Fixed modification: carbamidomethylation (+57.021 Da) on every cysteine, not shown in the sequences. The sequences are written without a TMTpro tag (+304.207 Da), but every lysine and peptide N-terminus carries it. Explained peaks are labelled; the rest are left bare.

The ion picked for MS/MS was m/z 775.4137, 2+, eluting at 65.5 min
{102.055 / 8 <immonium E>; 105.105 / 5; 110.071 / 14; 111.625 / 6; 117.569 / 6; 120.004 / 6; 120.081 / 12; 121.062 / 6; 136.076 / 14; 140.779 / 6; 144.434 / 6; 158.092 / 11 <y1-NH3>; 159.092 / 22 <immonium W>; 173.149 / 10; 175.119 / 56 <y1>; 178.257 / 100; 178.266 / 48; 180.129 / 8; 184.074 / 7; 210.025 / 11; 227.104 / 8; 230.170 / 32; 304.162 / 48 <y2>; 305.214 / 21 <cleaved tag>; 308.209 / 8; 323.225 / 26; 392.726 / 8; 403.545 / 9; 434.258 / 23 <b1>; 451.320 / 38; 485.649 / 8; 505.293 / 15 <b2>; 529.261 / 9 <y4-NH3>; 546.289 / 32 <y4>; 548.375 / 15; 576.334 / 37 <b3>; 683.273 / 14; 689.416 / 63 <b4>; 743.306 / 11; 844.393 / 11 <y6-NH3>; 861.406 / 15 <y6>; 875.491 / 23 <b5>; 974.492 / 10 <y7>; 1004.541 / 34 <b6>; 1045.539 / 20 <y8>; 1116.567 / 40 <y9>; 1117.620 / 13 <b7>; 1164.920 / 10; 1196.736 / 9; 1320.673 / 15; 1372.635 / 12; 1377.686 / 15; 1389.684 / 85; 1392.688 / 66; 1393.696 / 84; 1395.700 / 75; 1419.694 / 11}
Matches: {"EAAIWELEER": "confident"}
Modifications: only the fixed ones
Molecular formula: C63[13C]7H109N15[15N]2O22
Precursor mass error: +1.3 ppm
Share of listed intensity explained: 38%
Protein: STE20-like serine/threonine-protein kinase (Slk, O54988)
Residues: 1003-1012
Species: Mus musculus

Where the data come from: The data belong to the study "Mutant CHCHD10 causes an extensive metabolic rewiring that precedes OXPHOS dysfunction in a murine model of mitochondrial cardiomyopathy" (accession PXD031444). Sample source (organism): Mus musculus. Recorded for this sample: material: heart. Digestion of the proteins employed trypsin. Setup: Orbitrap Fusion Lumos, HCD.